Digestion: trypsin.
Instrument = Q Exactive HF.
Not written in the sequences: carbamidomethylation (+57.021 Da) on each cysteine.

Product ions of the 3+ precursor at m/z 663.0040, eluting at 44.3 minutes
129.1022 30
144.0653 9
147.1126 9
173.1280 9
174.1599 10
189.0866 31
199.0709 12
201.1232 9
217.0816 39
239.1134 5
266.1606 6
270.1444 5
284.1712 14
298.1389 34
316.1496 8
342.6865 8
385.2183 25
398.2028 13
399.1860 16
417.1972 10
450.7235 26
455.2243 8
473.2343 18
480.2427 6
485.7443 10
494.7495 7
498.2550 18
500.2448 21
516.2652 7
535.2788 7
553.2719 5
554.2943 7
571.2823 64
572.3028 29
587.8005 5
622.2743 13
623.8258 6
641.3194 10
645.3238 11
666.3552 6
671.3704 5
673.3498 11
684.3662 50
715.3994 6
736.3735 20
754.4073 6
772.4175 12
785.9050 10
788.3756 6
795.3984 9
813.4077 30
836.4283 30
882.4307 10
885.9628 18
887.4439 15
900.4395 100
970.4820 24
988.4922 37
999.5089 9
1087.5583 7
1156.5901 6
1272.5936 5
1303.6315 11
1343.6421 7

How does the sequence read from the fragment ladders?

Precursor m/z 663.0040 at 3+ works out to 1985.990 Da neutral mass.

Reading from the C-terminal end, the y series starts at water plus a proton (19.018):
y1 147.1126: +128.0948 = K
y2 284.1712: +137.0586 = H
y3 385.2183: +101.0471 = T
y4 500.2448: +115.0265 = D
y5 571.2823: +71.0375 = A
y6 684.3662: +113.0839 = L/I
y7 813.4077: +129.0415 = E
y8 900.4395: +87.0318 = S
y9 999.5089: +99.0694 = V
y 1272.5936: +273.0847 = an unread stretch
y 1343.6421: +71.0485 = A
The last y ion falls 643.36 short of MH+, which corresponds to an unread stretch

The b ladder begins at 1.007 (a proton) and is read from the N-terminus:
b2 217.0816: +216.0743 = a gap that could be D + T, or E + S
b3 316.1496: +99.0680 = V
b4 417.1972: +101.0476 = T
b5 516.2652: +99.0680 = V
b7 715.3994: +199.1342 = a gap that could be A + K
b8 772.4175: +57.0181 = G
b9 887.4439: +115.0264 = D
b10 988.4922: +101.0483 = T
b11 1087.5583: +99.0661 = V
b13 1303.6315: +216.0732 = a gap that could be D + T, or E + S

The complement of y 1343.6421 lies 128.10 from b 516.2652: K

Putting the steps together: <216.0743>VTVKAGDTVSELADTHK. This is not a full sequence. Leu and Ile weigh the same, so both are written L.

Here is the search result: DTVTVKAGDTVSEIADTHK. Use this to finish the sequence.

216.0743 Da is DT, whose residues add up to 216.075.
The whole peptide comes to 1985.991 Da, against 1985.990 measured.

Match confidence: very high, 99%
Assigned peaks:
- 147.1126: y1 +K
- 284.1712: y2 +H
- 385.2183: y3 +T
- 500.2448: y4 +D
- 571.2823: y5 +A
- 684.3662: y6 +I
- 342.6865: y6++
- 813.4077: y7 +E
- 900.4395: y8 +S
- 450.7235: y8++
- 999.5089: y9 +V
- 1272.5936: y12 +GDT
- 1343.6421: y13 +A
- 736.3735: y14++ +K
- 785.9050: y15++ +V
- 836.4283: y16++ +T
- 885.9628: y17++ +V
- 217.0816: b2 +DT
- 316.1496: b3 +V
- 417.1972: b4 +T
- 516.2652: b5 +V
- 715.3994: b7 +KA
- 772.4175: b8 +G
- 887.4439: b9 +D
- 988.4922: b10 +T
- 494.7495: b10++
- 1087.5583: b11 +V
- 587.8005: b12++ +S
- 1303.6315: b13 +E
- 129.1022: y1-H2O
- 266.1606: y2-H2O
- 553.2719: y5-H2O
- 666.3552: y6-H2O
- 795.3984: y7-H2O
- 398.2028: y7-H2O++
- 882.4307: y8-H2O
- 199.0709: b2-H2O
- 298.1389: b3-H2O
- 399.1860: b4-H2O
- 498.2550: b5-H2O
- 754.4073: b8-H2O
- 970.4820: b10-H2O
- 485.7443: b10-H2O++
- 535.2788: b11-H2O++
- 1156.5901: b12-H2O
- 189.0866: a2
- 173.1280: internal-TV-CO
- 201.1232: internal-TV
- 239.1134: internal-TH